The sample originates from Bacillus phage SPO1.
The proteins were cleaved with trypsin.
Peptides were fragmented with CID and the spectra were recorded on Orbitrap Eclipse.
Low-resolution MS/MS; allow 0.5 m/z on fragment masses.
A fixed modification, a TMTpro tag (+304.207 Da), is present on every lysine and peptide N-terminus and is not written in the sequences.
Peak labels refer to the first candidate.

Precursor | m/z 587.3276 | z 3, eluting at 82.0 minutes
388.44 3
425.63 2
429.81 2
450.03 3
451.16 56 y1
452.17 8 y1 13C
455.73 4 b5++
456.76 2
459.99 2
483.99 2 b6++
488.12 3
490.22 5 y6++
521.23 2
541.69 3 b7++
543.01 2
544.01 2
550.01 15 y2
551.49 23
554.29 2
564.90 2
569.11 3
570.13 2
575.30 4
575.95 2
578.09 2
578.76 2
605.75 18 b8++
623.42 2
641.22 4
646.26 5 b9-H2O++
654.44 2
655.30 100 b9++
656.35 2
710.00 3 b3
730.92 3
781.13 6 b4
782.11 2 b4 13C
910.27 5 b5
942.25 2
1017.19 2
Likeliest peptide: EIYAEGDQVK (firm, 99%)
Mods: only the fixed ones
Monoisotopic mass: 1758.9649 Da
Precursor mass error: -2.2 ppm
Share of listed intensity explained: 75%
Bonds covered: 7 of 9
Neutral mass: 1758.961 Da
Order taken from the database: E1-Y3